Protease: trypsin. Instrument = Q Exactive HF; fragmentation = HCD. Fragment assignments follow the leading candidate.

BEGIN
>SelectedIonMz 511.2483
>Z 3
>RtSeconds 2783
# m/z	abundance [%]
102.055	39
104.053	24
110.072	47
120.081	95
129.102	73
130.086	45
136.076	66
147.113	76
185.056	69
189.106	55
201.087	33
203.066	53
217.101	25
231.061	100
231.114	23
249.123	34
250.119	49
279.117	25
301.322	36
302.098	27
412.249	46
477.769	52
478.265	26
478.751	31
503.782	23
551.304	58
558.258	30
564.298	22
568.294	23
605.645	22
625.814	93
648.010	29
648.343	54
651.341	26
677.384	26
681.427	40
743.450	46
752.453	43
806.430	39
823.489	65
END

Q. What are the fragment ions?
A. y1 +K at 147.11; y7 at 752.45; y8 +A at 823.49; y8++ at 412.25; y9++ +M at 477.77; y10++ +F at 551.30; y12++ +AE at 651.34; b2 +DD at 231.06; b3 +A at 302.10; y1-H2O at 129.10; y1-NH3 at 130.09; a2 at 203.07; internal AE at 201.09; internal FM at 279.12; E immonium at 102.06; M immonium at 104.05; H immonium at 110.07; F immonium at 120.08

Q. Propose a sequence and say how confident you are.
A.
1. DDAEFMAAGHALRK (confidence 0.99)